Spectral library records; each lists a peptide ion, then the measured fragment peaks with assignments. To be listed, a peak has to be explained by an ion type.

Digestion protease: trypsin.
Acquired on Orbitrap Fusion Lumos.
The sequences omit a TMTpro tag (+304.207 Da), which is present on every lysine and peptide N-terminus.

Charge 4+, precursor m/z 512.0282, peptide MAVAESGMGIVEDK
226.163 11 y1++
305.214 18 whole tag
333.121 9 internal SGMG
436.254 37 b1
451.318 72 y1
507.292 100 b2
566.345 69 y2
606.361 67 b3
677.396 58 b4
695.389 62 y3
794.458 27 y4
806.439 18 b5
950.493 27 b7
1138.557 18 b9
Conf.: secure

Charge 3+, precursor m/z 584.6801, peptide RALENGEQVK
305.214 12 whole tag
387.743 10 b4++
444.763 6 b5++
451.319 100 y1
461.313 9 b1
464.761 7 b6-NH3++
473.272 7 b6++
537.796 46 b7++
550.388 49 y2
601.825 85 b8++
628.409 21 b3-NH3
651.359 29 b9++
660.432 6 y3-H2O
661.419 10 y3-NH3
678.447 26 y3
864.510 8 y5
888.522 10 b5
928.519 7 b6-NH3
945.541 6 b6
978.559 8 y6
1046.585 15 a7
1074.584 37 b7
1174.646 16 a8
1202.639 31 b8
1273.718 26 a9
1301.707 22 b9
Conf.: secure

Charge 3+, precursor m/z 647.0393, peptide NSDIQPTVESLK
171.113 6 internal PT-CO
181.097 15 internal PT-H2O
199.108 9 internal PT
201.123 3 internal TV
229.118 3 internal DI
242.150 3 internal IQ
280.166 8 internal PTV-H2O
298.176 5 internal PTV
305.215 3 whole tag
419.259 6 b1
427.218 9 internal PTVE
451.321 63 y1
488.281 1 b2-H2O
506.291 5 b2
514.250 3 internal PTVES
539.328 4 y7++
564.405 24 y2
594.352 2 y8-H2O++
621.318 100 b3
633.426 2 y3-H2O
651.438 36 y3
706.409 5 a4
734.402 50 b4
762.469 8 y4-H2O
780.480 32 y4
834.465 11 a5
844.447 2 b5-H2O
845.437 2 b5-NH3
862.460 89 b5
879.548 11 y5
980.598 3 y6
1042.548 4 b7-H2O
1059.641 3 y7-H2O
1060.558 3 b7
1077.651 11 y7
Conf.: secure

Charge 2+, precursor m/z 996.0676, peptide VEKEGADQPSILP
229.154 6 y2
404.283 6 b1
669.382 83 b7++
733.408 100 b8++
781.934 12 b9++
816.447 58 b10-H2O++
825.451 92 b10++
872.987 41 b11-H2O++
881.995 40 b11++
938.534 28 b12++
965.624 5 b3
1337.744 9 b7
1465.818 9 b8
Conf.: secure